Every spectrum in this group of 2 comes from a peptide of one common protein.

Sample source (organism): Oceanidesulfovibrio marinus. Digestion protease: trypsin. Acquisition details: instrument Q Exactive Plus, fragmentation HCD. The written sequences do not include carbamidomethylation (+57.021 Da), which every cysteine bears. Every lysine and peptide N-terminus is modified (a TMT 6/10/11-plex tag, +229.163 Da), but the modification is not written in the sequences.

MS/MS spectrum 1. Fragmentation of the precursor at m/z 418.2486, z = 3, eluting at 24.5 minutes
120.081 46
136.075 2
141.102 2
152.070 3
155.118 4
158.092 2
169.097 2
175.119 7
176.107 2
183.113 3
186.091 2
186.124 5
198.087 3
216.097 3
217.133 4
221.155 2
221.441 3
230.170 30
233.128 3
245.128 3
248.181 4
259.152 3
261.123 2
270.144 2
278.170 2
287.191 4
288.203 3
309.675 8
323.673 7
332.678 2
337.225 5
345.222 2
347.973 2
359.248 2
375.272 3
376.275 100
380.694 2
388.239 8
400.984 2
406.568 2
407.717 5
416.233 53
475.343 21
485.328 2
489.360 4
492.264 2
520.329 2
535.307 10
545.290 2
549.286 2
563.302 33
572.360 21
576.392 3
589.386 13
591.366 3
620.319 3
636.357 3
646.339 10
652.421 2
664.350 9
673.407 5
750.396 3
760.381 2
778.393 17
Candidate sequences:
  GEFTNVK - high, 99%
Peak labels: 120.081 [immonium F]; 198.087 [internal TN-H2O]; 216.097 [internal TN]; 230.170 [intact tag]; 287.191 [b1+]; 359.248 [y1-NH3+]; 376.275 [y1+]; 388.239 [a2+]; 416.233 [b2+]; 475.343 [y2+]; 535.307 [a3+]; 545.290 [b3-H2O+]; 563.302 [b3+]; 572.360 [y3-NH3+]; 589.386 [y3+]; 636.357 [a4+]; 646.339 [b4-H2O+]; 664.350 [b4+]; 673.407 [y4-NH3+]; 750.396 [a5+]; 760.381 [b5-H2O+]; 778.393 [b5+]

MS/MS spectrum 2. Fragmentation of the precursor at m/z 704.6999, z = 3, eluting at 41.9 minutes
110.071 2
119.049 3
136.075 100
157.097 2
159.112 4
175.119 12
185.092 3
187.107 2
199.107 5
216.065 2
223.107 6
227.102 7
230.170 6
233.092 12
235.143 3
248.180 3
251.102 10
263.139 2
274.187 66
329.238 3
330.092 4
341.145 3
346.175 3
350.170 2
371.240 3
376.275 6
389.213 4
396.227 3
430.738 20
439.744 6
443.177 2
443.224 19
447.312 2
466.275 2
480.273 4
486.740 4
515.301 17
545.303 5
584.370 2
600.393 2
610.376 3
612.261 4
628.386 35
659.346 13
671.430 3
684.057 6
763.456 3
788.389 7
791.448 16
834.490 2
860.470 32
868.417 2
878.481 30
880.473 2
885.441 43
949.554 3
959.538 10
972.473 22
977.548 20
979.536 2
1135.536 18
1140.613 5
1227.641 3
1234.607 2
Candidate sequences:
  VGELYSVYSPENGVDVR - high, 99%
Peak labels: 136.075 [immonium Y]; 157.097 [internal GV]; 159.112 [internal SV-CO]; 175.119 [y1+]; 185.092 [internal SP]; 187.107 [internal SV]; 199.107 [internal PE-CO]; 223.107 [internal YS-CO]; 227.102 [internal PE]; 230.170 [intact tag]; 233.092 [internal YS-H2O]; 235.143 [internal VY-CO]; 251.102 [internal YS]; 263.139 [internal VY]; 274.187 [y2+]; 329.238 [b1+]; 341.145 [internal PEN]; 350.170 [internal YSV]; 389.213 [y3+]; 443.224 [y8++]; 486.740 [y9++]; 515.301 [b3+]; 545.303 [y5+]; 600.393 [a4+]; 610.376 [b4-H2O+]; 612.261 [internal PENGVD]; 628.386 [b4+]; 659.346 [y6+]; 763.456 [a5+]; 788.389 [y7+]; 791.448 [b5+]; 860.470 [b6-H2O+]; 868.417 [y8-NH3+]; 878.481 [b6+]; 885.441 [y8+]; 949.554 [a7+]; 959.538 [b7-H2O+]; 972.473 [y9+]; 977.548 [b7+]; 1135.536 [y10+]; 1140.613 [b8+]; 1227.641 [b9+]; 1234.607 [y11+]

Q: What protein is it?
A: Alkyl hydroperoxide reductase C (DQK91_16965, A0A6P1ZCI2).

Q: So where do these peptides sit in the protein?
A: GEFTNVK (57-63), VGELYSVYSPENGVDVR (146-162).

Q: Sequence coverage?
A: Residues covered: 24; residues in the protein: 241; coverage: 10%.